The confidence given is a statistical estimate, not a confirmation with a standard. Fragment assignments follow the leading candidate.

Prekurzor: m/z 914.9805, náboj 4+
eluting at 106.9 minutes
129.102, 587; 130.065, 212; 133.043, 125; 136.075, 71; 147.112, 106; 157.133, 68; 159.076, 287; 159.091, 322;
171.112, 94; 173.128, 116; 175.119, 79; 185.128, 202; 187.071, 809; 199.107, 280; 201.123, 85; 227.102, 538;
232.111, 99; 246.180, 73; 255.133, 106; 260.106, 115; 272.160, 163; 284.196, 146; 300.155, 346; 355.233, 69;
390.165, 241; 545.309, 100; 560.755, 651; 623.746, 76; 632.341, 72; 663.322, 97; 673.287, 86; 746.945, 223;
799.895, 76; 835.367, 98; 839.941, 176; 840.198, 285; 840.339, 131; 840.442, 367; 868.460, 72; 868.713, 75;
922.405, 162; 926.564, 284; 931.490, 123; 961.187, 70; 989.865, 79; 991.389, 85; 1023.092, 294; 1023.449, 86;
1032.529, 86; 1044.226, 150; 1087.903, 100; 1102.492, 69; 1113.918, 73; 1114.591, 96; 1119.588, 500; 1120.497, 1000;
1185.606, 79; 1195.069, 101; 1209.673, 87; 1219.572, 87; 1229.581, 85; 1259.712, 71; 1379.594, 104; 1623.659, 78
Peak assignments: 147.112 = y1 +K, 246.180 = y2 +V, 926.564 = y8, 746.945 = y13++, 1023.092 = y18++, 1209.673 = y21++ +NMK, 989.865 = y26+++, 1044.226 = y27+++ +Y, 1119.588 = y29+++ +PE, 839.941 = y29++++, 187.071 = b2 +DA, 300.155 = b3 +L, 129.102 = y1-H2O, 159.076 = a2, 272.160 = a3, 390.165 = int PEY, 136.075 = Y immonium, 840.198 = y29++++ M+1, 840.442 = y29++++ M+2
Match: DALPEYSTFDVNMKPVVQEPNQKVPVNELKVK isolated at M+1
Conf.: strong
Lower-ranked matches: DALPEYSTFDVN[Deamidated]MKPVVQEPNQKVPVNELKVK (very weak)
Molecular formula: C164H263N41O51S
Monoisotopic mass: 3654.8967 Da
Share of listed intensity explained: 43%
From protein: Large ribosomal subunit protein bL19m (MRPL19, P49406)
Species: Homo sapiens
Neutral mass: 3655.893 Da (M+1 peak)

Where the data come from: Species sampled: Homo sapiens. Conditions of this sample: method: strong cation exchange fractionation; extract: strong cation exchange peptide fraction; fraction: SCX fraction 5. Enzymatic digestion was performed using trypsin. Peptides were fragmented with HCD.